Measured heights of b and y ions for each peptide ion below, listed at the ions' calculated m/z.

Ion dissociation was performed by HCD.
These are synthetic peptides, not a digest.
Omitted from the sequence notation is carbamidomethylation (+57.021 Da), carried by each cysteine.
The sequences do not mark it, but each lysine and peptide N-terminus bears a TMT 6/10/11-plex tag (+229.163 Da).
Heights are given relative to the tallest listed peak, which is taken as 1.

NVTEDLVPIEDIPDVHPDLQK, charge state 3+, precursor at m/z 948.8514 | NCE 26
- 376.276 [0.059] (y_1)
- 483.782 [0.177] (y_6++)
- 533.316 [0.235] (y_7++)
- 617.418 [0.059] (y_3)
- 639.356 [0.647] (y_9++)
- 695.898 [0.471] (y_10++)
- 788.399 [0.177] (b_5)
- 829.498 [0.765] (y_5)
- 901.483 [0.177] (b_6)
- 923.001 [0.294] (y_14++)
- 966.557 [0.118] (y_6)
- 1000.551 [1.000] (b_7)
- 1008.528 [0.353] (b_16++)
- 1277.705 [0.353] (y_9)
- 1454.758 [0.177] (b_11)
- 1567.842 [0.118] (b_12)

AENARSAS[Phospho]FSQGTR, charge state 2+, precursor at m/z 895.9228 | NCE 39
- 175.119 [1.000] (y_1)
- 276.167 [0.160] (y_2)
- 301.207 [0.340] (b_1)
- 333.188 [0.310] (y_3)
- 430.250 [0.540] (b_2)
- 461.247 [0.250] (y_4)
- 544.293 [0.320] (b_3)
- 548.279 [0.270] (y_5)
- 615.330 [0.230] (b_4)
- 695.347 [0.750] (y_6)
- 771.431 [0.310] (b_5)
- 858.463 [0.100] (b_6)
- 929.500 [0.170] (b_7)

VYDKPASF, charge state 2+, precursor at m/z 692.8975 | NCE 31
- 253.118 [0.010] (y_2)
- 329.239 [0.290] (b_1)
- 421.208 [0.070] (y_4)
- 482.797 [0.420] (b_4++)
- 492.302 [0.100] (b_2)
- 531.323 [0.080] (b_5++)
- 566.842 [0.300] (b_6++)
- 607.329 [1.000] (b_3)
- 610.358 [0.350] (b_7++)
- 778.466 [0.950] (y_5)
- 893.493 [0.130] (y_6)
- 964.587 [0.080] (b_4)
- 1056.556 [0.490] (y_7)
- 1132.677 [0.010] (b_6)

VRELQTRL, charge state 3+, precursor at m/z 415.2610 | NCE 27
- 132.102 [0.197] (y_1)
- 243.174 [0.521] (b_2++)
- 259.158 [0.056] (y_4++)
- 288.203 [0.099] (y_2)
- 307.695 [0.479] (b_3++)
- 315.700 [0.070] (y_5++)
- 329.239 [0.211] (b_1)
- 364.237 [0.211] (b_4++)
- 389.251 [0.789] (y_3)
- 428.266 [0.648] (b_5++)
- 478.790 [0.408] (b_6++)
- 517.309 [1.000] (y_4)
- 614.382 [0.141] (b_3)
- 630.393 [0.338] (y_5)
- 759.436 [0.155] (y_6)

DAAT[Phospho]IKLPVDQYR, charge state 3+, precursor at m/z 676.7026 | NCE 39
- 175.119 [0.530] (y_1)
- 338.182 [0.060] (y_2)
- 345.197 [0.400] (b_1)
- 416.234 [0.240] (b_2)
- 466.241 [1.000] (y_3)
- 487.271 [0.170] (b_3)
- 569.817 [0.040] (b_6++)
- 581.268 [0.060] (y_4)
- 624.369 [0.160] (y_8++)
- 626.359 [0.030] (b_7++)
- 680.911 [0.210] (y_9++)
- 777.389 [0.450] (y_6)
- 781.933 [0.020] (b_10++)
- 842.455 [0.030] (y_12++)
- 890.473 [0.180] (y_7)